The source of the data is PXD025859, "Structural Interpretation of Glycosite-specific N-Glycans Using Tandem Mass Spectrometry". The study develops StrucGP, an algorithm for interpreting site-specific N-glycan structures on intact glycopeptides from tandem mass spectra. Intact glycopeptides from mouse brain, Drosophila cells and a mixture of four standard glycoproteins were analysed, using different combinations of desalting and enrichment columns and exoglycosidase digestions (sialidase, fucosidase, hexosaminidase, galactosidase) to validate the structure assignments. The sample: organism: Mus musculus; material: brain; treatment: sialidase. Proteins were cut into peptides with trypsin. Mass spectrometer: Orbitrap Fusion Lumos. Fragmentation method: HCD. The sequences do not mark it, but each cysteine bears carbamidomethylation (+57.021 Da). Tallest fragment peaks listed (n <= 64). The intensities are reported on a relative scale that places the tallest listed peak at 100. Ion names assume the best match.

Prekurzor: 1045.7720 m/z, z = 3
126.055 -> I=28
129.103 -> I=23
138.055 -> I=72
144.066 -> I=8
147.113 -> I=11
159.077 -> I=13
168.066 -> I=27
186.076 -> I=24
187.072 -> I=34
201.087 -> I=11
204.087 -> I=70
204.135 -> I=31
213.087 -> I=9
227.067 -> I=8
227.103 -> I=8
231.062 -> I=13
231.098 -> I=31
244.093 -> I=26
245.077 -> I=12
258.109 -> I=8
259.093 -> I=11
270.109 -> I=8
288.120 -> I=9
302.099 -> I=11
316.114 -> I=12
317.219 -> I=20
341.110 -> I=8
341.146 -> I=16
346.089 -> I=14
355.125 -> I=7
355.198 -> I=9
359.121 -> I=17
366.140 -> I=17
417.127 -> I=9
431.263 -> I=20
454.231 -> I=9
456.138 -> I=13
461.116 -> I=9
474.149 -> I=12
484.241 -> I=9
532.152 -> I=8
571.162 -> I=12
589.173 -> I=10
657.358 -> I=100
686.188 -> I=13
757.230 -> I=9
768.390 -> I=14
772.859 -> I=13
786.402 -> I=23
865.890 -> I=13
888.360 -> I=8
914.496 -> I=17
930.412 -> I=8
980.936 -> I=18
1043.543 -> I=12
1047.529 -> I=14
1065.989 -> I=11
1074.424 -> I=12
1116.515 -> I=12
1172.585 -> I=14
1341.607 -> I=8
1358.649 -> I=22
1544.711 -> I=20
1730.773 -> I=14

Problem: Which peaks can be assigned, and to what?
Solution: 147.113 -> y1, 204.135 -> y2, 317.219 -> y3, 431.263 -> y4, 657.358 -> y6, 786.402 -> y7, 914.496 -> y8, 1043.543 -> y9, 1172.585 -> y10, 1358.649 -> y12, 1544.711 -> y14, 772.859 -> y14^2, 1730.773 -> y16, 865.890 -> y16^2, 930.412 -> y17^2, 980.936 -> y18^2, 1065.989 -> y20^2, 1116.515 -> y21^2, 244.093 -> b3, 359.121 -> b4, 474.149 -> b5, 589.173 -> b6, 129.103 -> y1-18, 768.390 -> y7-18, 227.067 -> b3-17, 341.110 -> b4-18, 456.138 -> b5-18, 571.162 -> b6-18, 686.188 -> b7-18, 757.230 -> b8-18, 159.077 -> internal TG, 187.072 -> internal GQ(deam), 201.087 -> internal AE, 213.087 -> internal ET-18, 227.103 -> internal EP, 231.062 -> internal DD, 231.098 -> internal ET, 245.077 -> internal Q(deam)D, 259.093 -> internal EE, 270.109 -> internal ETG-18, 288.120 -> internal ETG, 302.099 -> internal GQ(deam)D, 316.114 -> internal DAE, 341.146 -> internal PEN, 346.089 -> internal DDD, 355.198 -> internal KEP, 417.127 -> internal GQ(deam)DD, 454.231 -> internal PENL, 461.116 -> internal DDDD, 484.241 -> internal EKEP

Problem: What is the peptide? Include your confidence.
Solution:
1. GGQ(deam)DDDDAETGLTEGEGEGEEEKEPENLGK: fairly high

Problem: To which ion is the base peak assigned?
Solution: Ion y6 is the peak at m/z 657.358: the last 6 residues (PENLGK), charge 1+.

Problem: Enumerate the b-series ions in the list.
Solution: b3, b4, b5 and b6.